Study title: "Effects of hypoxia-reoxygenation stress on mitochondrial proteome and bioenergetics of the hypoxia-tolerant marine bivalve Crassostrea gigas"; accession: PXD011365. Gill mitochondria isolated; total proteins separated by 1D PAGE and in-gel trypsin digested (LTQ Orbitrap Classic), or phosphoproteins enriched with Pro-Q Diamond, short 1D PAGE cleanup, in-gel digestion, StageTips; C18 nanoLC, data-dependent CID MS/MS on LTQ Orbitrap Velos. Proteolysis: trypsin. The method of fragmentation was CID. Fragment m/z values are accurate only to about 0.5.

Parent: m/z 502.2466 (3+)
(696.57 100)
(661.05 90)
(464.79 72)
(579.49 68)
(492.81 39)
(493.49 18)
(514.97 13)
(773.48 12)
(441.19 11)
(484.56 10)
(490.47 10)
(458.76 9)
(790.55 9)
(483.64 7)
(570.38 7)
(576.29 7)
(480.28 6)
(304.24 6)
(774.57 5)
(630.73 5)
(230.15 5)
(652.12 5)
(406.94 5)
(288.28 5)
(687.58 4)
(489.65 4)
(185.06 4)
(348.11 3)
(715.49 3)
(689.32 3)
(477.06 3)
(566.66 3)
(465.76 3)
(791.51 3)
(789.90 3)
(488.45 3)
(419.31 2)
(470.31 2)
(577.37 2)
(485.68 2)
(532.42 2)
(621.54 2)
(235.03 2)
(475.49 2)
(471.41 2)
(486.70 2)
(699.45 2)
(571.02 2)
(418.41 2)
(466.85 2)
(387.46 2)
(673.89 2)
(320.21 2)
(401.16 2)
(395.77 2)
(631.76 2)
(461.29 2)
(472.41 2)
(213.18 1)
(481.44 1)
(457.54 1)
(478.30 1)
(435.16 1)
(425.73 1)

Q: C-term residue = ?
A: Lysine, written K.

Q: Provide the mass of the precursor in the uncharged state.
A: 1503.718 Da = 3 × (m/z − 1.00728).

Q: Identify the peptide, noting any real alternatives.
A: [Acetyl]-AAYETDVETHKAK
Posterior probability: 0.85

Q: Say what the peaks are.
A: b2 185.06, b3 348.11, y7^2 406.94, y11^3 441.19, y12-H2O^3 458.76, b4 477.06, y9^2 514.97, y10^2 579.49, y11^2 661.05, y12^2 696.57

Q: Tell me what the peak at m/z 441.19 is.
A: It is y11^3 at m/z 441.19: the last 11 residues (YETDVETHKAK), charge 3+.

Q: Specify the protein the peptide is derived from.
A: Transporter (A0A8W8I280), residues 2 to 14; number of other genes with the same peptide: 3.